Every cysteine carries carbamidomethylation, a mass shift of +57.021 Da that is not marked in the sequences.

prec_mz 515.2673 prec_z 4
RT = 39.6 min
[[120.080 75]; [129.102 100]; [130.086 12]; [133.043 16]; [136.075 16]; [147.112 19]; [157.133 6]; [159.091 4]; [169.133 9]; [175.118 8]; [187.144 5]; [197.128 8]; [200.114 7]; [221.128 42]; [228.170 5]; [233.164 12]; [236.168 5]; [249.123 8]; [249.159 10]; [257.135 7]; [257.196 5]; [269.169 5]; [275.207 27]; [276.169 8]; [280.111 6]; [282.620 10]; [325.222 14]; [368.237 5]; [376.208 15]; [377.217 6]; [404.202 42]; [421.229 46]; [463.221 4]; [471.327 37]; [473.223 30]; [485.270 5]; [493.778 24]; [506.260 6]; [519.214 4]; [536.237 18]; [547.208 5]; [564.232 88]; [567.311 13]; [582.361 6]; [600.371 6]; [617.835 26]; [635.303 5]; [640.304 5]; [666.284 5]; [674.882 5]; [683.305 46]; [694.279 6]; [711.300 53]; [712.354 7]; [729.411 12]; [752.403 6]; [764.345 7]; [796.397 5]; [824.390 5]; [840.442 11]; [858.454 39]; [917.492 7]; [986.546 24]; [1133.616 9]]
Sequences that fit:
1. [Carbamyl]-RGFCFITFKEEEPVKK	99%
Modifications: carbamylation on the N-terminus | Molecular formula: C94H144N24O26S | Calculated mass: 2057.0404 Da | Error: -0.2 ppm | Matched intensity: 80% | Protein match: Heterogeneous nuclear ribonucleoprotein D0 (HNRNPD, Q14103) | Position in protein: 223-238 | Species: Homo sapiens | Precursor neutral mass: 2057.040 Da
Identified fragments: 120.080 -> Imm-F | 129.102 -> y1-H2O | 130.086 -> y1-NH3 | 133.043 -> Imm-C(cam) | 147.112 -> y1 | 169.133 -> internal-PV-CO | 197.128 -> internal-PV | 200.114 -> b1 | 221.128 -> internal-TF-CO | 228.170 -> internal-VK | 236.168 -> y4^2 | 249.123 -> internal-TF | 257.135 -> b2 | 257.196 -> y2-H2O | 275.207 -> y2 | 276.169 -> internal-FK | 282.620 -> b4^2 | 325.222 -> internal-PVK | 376.208 -> a3 | 377.217 -> internal-TFK | 404.202 -> b3 | 463.221 -> b7^2 | 471.327 -> y4 | 493.778 -> y8^2 | 506.260 -> internal-TFKE | 536.237 -> a4 | 547.208 -> b4-NH3 | 564.232 -> b4 | 567.311 -> y9^2 | 582.361 -> y5-H2O | 600.371 -> y5 | 617.835 -> y10^2 | 683.305 -> a5 | 694.279 -> b5-NH3 | 711.300 -> b5 | 729.411 -> y6 | 824.390 -> b6 | 840.442 -> y7-H2O | 858.454 -> y7 | 986.546 -> y8 | 1133.616 -> y9

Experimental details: organism=Homo sapiens. Proteolysis: trypsin. Fragmented using HCD.